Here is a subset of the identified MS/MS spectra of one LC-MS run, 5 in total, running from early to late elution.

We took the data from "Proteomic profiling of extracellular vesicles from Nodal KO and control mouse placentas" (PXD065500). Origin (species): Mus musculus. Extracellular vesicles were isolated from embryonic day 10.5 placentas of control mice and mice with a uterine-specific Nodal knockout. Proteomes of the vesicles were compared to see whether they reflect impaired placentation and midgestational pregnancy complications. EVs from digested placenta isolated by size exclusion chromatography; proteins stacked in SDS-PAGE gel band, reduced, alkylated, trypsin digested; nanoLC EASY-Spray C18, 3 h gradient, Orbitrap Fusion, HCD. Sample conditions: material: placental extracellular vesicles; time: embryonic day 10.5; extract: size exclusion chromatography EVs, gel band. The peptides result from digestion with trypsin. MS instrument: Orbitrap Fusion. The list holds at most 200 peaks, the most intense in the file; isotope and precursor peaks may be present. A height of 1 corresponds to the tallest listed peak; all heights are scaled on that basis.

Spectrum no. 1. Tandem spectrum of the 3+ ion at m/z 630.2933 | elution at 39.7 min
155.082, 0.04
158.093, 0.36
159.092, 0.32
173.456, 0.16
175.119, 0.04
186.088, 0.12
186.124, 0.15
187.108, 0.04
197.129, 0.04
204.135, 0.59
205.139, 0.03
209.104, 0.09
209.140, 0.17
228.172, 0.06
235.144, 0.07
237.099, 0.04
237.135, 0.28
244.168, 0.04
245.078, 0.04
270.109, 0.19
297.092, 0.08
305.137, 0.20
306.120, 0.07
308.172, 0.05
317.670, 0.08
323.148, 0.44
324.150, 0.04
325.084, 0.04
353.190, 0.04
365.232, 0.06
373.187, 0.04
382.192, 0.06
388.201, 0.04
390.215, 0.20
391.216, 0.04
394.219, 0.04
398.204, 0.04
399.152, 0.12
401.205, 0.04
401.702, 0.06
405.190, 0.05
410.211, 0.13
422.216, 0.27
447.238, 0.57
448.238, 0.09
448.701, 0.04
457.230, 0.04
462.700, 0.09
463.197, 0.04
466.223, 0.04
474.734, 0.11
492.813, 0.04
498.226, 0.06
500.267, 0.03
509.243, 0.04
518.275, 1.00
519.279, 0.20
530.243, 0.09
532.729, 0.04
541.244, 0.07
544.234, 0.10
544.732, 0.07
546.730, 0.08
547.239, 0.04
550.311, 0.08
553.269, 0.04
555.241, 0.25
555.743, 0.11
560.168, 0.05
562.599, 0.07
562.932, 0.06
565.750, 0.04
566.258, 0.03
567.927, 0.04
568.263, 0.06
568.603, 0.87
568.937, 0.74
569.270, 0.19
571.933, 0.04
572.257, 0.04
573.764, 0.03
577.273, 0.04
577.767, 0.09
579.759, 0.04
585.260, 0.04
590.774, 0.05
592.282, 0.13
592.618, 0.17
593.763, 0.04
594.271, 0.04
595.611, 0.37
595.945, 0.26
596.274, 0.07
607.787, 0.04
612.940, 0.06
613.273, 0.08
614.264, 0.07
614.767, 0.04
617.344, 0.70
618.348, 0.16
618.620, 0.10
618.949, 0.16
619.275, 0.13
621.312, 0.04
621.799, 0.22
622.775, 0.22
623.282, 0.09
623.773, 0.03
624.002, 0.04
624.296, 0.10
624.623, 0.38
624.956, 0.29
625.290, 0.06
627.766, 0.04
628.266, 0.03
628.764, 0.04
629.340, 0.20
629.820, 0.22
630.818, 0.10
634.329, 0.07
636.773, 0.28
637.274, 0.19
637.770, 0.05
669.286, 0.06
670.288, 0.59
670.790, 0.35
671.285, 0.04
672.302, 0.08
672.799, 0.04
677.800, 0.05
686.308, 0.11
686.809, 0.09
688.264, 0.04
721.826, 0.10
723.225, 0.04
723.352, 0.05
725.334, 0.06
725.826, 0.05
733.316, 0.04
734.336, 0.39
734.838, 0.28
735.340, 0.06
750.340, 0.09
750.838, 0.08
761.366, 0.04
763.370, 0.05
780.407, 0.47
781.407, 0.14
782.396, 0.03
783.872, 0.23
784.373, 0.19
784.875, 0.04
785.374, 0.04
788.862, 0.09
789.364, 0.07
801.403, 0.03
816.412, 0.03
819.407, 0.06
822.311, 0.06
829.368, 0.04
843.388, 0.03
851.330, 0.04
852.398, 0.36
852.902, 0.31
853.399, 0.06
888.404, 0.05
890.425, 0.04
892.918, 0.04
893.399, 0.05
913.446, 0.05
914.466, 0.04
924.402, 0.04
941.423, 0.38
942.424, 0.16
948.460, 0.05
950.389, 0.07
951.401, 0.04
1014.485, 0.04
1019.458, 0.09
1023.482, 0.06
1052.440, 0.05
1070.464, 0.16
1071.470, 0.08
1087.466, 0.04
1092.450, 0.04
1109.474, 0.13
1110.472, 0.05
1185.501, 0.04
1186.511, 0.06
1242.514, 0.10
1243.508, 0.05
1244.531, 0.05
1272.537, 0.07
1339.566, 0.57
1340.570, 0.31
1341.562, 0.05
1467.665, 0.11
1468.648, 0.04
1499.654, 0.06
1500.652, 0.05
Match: NAHVKPGDEC[+58.0055]YVAGWGK
Confidence in the match: good
Precursor neutral mass: 1887.858 Da
Ions assigned: y5 518.275 | y15+++ 568.603 | y15+++ isotope 568.937 | y6 617.344 | y12++ 670.288 | y2 204.135 | y12 1339.566 | y4 447.238 | y7 780.407 | b3 323.148 | y13++ 734.336 | y8 941.423 | parent-NH3+++ 624.623 | y15++ 852.398 | a2 158.093 | y12++ isotope 670.790 | imm W 159.092 | y12 isotope 1340.570 | y15++ isotope 852.902 | parent-NH3+++ isotope 624.956 | y13++ isotope 734.838 | int. HV 237.135 | b11++ 636.773 | b4 422.216 | b10++ 555.241 | y14++ 783.872 | y5 isotope 519.279 | b3-H2O 305.137 | y3 390.215 | y14++ isotope 784.373 | int. PGD 270.109 | y15+++ 2nd isotope 569.270 | b11++ isotope 637.274 | int. HV-CO 209.140 | y16+++ isotope 592.618 | y6 isotope 618.348 | y9 1070.464 | y8 isotope 942.424 | y2-H2O 186.124 | y7 isotope 781.407 | y16+++ 592.282 | b8++ 410.211 | b10 1109.474 | int. PGDE 399.152 | b2 186.088 | b9++ 474.734 | b12++ 686.308 | y13 1467.665 | b10++ isotope 555.743 | y11 1242.514 | b13++ 721.826 | parent-H2O+++ 624.296 | b12++ isotope 686.809 | int. AH 209.104 | y4 isotope 448.238 | b14++ 750.340 | y8-NH3++ 462.700 | int. C[+58.0055]Y-CO 297.092 | b14++ isotope 750.838 | b5 550.311 | b10-NH3++ 546.730 | y9 isotope 1071.470 | b11 1272.537 | b3-NH3 306.120 | y15++ 2nd isotope 853.399 | b14 1499.654 | y13-H2O++ 725.334 | b8 819.407 | parent-NH3+++ 2nd isotope 625.290 | y7-NH3++ 382.192 | int. VK 228.172 | y13++ 2nd isotope 735.340 | int. HVK 365.232 | b8-NH3++ 401.702 | b9 948.460 | a11 1244.531 | b14 isotope 1500.652 | int. PGDEC[+58.0055] 560.168 | int. AHV 308.172 | b11++ 2nd isotope 637.770 | y12 2nd isotope 1341.562 | y13-NH3++ 725.826 | b12-NH3++ 677.800 | b10 isotope 1110.472 | y11 isotope 1243.508 | b4-NH3 405.190 | y3 isotope 391.216 | y3-NH3 373.187 | y8-NH3 924.402 | y13 isotope 1468.648 | b3 isotope 324.150 | int. C[+58.0055]Y 325.084 | y12++ 2nd isotope 671.285 | int. DE 245.078 | int. KPGD 398.204 | a4 394.219 | b8-H2O++ 401.205 | y14++ 3rd isotope 785.374 | b11-H2O++ 2nd isotope 628.764 | b10-NH3 1092.450 | int. PG 155.082 | y14++ 2nd isotope 784.875 | y2-NH3 187.108 | int. PGDEC[+58.0055]Y 723.225 | b9-NH3++ 466.223 | y8-NH3++ isotope 463.197 | b11-H2O++ 627.766 | b10-NH3++ isotope 547.239 | y10 1185.501 | b8-H2O 801.403 | b11-H2O++ isotope 628.266 | y2 isotope 205.139

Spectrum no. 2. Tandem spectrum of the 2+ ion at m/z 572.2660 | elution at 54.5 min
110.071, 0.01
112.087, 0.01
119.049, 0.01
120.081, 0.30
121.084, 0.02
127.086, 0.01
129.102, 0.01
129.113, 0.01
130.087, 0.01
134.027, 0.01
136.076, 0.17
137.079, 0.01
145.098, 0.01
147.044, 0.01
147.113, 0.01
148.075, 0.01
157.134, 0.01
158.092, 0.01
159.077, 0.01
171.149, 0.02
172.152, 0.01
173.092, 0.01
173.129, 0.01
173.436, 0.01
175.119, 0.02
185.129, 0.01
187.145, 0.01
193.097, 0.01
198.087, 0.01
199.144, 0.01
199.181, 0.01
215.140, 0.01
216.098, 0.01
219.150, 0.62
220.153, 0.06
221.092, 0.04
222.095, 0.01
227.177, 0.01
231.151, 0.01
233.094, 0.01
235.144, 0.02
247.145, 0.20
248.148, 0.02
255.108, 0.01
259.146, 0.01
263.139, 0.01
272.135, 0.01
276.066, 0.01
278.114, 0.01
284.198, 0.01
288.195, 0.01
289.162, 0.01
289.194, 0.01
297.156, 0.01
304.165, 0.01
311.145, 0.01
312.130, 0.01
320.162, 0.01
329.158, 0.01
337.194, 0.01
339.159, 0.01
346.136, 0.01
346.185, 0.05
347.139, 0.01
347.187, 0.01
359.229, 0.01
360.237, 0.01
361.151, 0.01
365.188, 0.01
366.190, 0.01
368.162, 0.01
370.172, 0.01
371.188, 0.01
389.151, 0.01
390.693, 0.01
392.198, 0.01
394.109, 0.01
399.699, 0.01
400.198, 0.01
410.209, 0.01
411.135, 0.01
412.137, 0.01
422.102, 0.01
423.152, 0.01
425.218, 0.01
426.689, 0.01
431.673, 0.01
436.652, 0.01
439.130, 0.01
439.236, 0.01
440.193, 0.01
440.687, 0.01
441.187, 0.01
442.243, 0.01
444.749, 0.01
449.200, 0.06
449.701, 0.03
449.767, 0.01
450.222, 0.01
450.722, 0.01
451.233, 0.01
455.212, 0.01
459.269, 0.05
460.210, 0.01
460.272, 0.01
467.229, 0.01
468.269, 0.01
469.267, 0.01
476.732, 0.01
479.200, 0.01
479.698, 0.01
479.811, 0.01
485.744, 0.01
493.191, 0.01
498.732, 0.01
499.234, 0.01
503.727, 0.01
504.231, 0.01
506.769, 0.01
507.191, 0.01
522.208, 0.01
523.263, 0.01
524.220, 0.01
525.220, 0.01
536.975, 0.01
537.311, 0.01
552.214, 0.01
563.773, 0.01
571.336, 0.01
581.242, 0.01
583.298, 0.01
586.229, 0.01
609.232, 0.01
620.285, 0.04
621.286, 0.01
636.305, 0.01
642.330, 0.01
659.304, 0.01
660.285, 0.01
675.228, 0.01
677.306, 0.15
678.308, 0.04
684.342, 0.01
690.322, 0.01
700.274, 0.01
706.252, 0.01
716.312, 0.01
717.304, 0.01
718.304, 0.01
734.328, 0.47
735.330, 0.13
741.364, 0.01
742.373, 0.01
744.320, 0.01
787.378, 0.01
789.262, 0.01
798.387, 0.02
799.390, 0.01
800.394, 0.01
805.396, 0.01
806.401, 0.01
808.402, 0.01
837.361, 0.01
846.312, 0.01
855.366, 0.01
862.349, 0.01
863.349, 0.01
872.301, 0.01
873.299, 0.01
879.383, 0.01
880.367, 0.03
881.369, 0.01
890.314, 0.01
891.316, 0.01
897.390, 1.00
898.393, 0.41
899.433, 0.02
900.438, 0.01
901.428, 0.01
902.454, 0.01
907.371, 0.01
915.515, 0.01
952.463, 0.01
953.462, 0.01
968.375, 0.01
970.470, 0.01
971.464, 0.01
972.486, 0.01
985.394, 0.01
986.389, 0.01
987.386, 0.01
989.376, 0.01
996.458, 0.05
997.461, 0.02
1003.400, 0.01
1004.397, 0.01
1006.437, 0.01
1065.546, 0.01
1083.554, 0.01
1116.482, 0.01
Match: FVYGGC[+58.0055]LGNR
Confidence in the match: good
Precursor neutral mass: 1142.517 Da
Ions assigned: y8 897.390 | a2 219.150 | y7 734.328 | y8 isotope 898.393 | imm F 120.081 | b2 247.145 | imm Y 136.076 | y6 677.306 | y7 isotope 735.330 | a2 isotope 220.153 | y8++ 449.200 | y3 346.185 | y4 459.269 | y9 996.458 | y6 isotope 678.308 | y5 620.285 | int. YG 221.092 | y8-NH3 880.367 | y8++ isotope 449.701 | y1 175.119 | y9 isotope 997.461 | b2 isotope 248.148 | int. VY-CO 235.144 | imm F isotope 121.084 | int. YGG 278.114 | y8-NH3 isotope 881.369 | y7-NH3 717.304 | int. YG-CO 193.097 | imm Y isotope 137.079 | y5 isotope 621.286 | int. YGGC[+58.0055] 439.130 | y4 isotope 460.272 | y3-NH3 329.158 | y8-NH3++ 440.687 | b3 410.209 | int. GGC[+58.0055] 276.066 | y2 289.162 | int. VY 263.139 | y3 isotope 347.187 | y4-NH3 442.243 | y6-NH3 660.285 | y2-NH3 272.135 | int. GGC[+58.0055]L 389.151 | y1-NH3 158.092 | int. YG isotope 222.095 | y7-NH3 isotope 718.304 | b4 467.229 | y8-NH3++ isotope 441.187 | int. VYG 320.162 | y9++ 498.732 | imm R-NH3 112.087 | a4 439.236 | b8-H2O 837.361 | imm R 129.113 | b8 855.366 | b3-H2O 392.198 | y6++ 339.159 | y9++ isotope 499.234

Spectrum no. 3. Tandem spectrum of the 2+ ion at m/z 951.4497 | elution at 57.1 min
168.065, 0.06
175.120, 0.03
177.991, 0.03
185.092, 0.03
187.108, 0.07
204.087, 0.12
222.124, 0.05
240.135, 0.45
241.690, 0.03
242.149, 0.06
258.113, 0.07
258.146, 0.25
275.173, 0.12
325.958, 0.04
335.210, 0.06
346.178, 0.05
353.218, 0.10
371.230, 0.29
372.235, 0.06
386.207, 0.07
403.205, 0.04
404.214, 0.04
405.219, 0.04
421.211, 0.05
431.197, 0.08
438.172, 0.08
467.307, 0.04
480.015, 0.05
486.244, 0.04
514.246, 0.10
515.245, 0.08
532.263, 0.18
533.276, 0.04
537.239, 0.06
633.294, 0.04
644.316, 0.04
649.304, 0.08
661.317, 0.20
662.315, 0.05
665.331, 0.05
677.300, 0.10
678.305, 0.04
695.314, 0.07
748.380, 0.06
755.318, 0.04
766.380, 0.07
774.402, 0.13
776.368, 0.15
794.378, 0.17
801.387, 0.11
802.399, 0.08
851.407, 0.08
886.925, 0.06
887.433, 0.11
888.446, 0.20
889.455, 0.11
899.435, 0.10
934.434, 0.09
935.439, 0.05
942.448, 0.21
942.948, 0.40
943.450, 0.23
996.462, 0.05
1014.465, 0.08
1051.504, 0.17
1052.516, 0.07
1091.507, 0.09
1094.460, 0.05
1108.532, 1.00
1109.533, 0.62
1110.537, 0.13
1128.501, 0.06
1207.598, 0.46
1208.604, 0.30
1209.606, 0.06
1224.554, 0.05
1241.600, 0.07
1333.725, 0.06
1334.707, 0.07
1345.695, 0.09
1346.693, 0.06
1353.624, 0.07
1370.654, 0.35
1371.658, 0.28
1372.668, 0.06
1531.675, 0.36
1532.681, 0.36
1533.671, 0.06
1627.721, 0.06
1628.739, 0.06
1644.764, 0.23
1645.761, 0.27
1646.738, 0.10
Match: EKLC[+58.0055]YVGYNIEQEQK
Confidence in the match: good
Precursor neutral mass: 1900.885 Da
Ions assigned: y9 1108.532 | y9 isotope 1109.533 | y10 1207.598 | b2-H2O 240.135 | parent-NH3++ 942.948 | y12 1531.675 | y12 isotope 1532.681 | y10 isotope 1208.604 | b3 371.230 | y13 isotope 1645.761 | b2 258.146 | y13 1644.764 | parent-NH3++ isotope 943.450 | parent-H2O++ 942.448 | y7 888.446 | y5 661.317 | b6 794.378 | y8 1051.504 | b6-H2O 776.368 | y6 774.402 | y9 2nd isotope 1110.537 | y2 275.173 | y7 isotope 889.455 | y14++ isotope 887.433 | b3-H2O 353.218 | y13 2nd isotope 1646.738 | b5-H2O 677.300 | y9-NH3 1091.507 | b8 1014.465 | int. LC[+58.0055]Y 438.172 | b7 851.407 | y8 isotope 1052.516 | a6 766.380 | b10 1241.600 | b5 695.314 | int. EQ 258.113 | y3-H2O 386.207 | b13 1627.721 | b9 1128.501 | y14++ 886.925 | y12 2nd isotope 1533.671 | b13 isotope 1628.739 | b3 isotope 372.235 | y10 2nd isotope 1209.606 | int. LC[+58.0055]YV 537.239 | b10-NH3 1224.554 | y5 isotope 662.315 | b8-H2O 996.462 | b5-H2O isotope 678.305 | y3 404.214 | int. KLC[+58.0055] 403.205

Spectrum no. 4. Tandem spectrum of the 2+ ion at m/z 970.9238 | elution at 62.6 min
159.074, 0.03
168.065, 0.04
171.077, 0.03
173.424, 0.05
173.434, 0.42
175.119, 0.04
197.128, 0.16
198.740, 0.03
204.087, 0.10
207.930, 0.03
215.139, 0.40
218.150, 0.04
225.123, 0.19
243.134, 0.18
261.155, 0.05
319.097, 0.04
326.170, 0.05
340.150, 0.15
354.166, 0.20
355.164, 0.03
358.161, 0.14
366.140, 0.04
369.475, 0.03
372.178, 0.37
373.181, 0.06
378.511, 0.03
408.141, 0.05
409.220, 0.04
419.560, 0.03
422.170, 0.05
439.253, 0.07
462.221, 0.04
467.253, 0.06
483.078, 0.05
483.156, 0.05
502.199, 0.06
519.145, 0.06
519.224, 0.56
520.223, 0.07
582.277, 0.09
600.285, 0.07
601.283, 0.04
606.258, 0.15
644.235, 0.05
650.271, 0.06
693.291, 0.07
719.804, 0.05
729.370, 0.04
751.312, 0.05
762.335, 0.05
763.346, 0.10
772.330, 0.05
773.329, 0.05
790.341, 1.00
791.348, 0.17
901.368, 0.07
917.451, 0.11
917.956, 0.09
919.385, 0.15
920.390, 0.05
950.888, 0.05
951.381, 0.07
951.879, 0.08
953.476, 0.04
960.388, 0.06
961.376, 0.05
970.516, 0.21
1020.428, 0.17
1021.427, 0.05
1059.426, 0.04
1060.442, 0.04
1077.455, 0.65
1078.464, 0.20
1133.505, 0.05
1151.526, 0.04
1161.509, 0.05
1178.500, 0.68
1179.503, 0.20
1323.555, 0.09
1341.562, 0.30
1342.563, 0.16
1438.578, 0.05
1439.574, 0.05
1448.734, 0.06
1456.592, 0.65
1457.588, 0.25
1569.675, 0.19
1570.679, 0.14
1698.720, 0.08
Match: EIEIDYTGTEPSSPC[+58.0055]NK
Confidence in the match: good
Precursor neutral mass: 1939.833 Da
Ions assigned: y7 790.341 | y11 1178.500 | y10 1077.455 | y13 1456.592 | y4 519.224 | a2 215.139 | b3 372.178 | y12 1341.562 | y13 isotope 1457.588 | y10 isotope 1078.464 | y11 isotope 1179.503 | b3-H2O 354.166 | y14 1569.675 | b2-H2O 225.123 | b2 243.134 | y9 1020.428 | y7 isotope 791.348 | y12 isotope 1342.563 | y8 919.385 | y5 606.258 | int. EID-H2O 340.150 | y14 isotope 1570.679 | int. EID 358.161 | b6 763.346 | b5-H2O 582.277 | y12-H2O 1323.555 | y15 1698.720 | y4 isotope 520.223 | b5 600.285 | y8-H2O 901.368 | y6 693.291 | y4-NH3 502.199 | b4-H2O 467.253 | b3 isotope 373.181 | y13-NH3 1439.574 | y13-H2O 1438.578 | y3 422.170 | y9 isotope 1021.427 | y8 isotope 920.390 | b10-H2O 1133.505 | y7-H2O 772.330 | y13-H2O++ 719.804 | y2 261.155 | int. PSSPC[+58.0055]N 644.235 | b10 1151.526 | y10-NH3 1060.442 | b5 isotope 601.283 | b3-H2O isotope 355.164 | int. TG 159.074

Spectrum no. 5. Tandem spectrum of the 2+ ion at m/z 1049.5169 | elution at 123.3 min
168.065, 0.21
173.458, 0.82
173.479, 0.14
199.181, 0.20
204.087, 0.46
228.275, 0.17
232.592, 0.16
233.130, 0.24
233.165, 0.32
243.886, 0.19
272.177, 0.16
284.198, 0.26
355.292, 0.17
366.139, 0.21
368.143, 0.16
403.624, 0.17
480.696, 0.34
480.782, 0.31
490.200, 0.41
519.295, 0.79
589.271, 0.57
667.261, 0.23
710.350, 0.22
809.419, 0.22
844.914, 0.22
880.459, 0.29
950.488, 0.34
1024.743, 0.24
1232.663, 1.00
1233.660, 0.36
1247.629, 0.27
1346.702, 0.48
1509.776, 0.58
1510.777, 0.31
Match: M[Oxidation]IDNVYNPAAIAVDWVYK
Confidence in the match: good
Calculated mass: 2097.0241 Da | Precursor mass error: -2.3 ppm | Backbone bonds with an ion: 7 of 17 | Precursor neutral mass: 2097.019 Da
Ions assigned: y11 1232.663 | y13 1509.776 | b5 589.271 | y12 1346.702 | b4 490.200 | y11 isotope 1233.660 | y13 isotope 1510.777 | y7 880.459 | int. IAV 284.198 | a2 233.130 | y6 809.419 | y5 710.350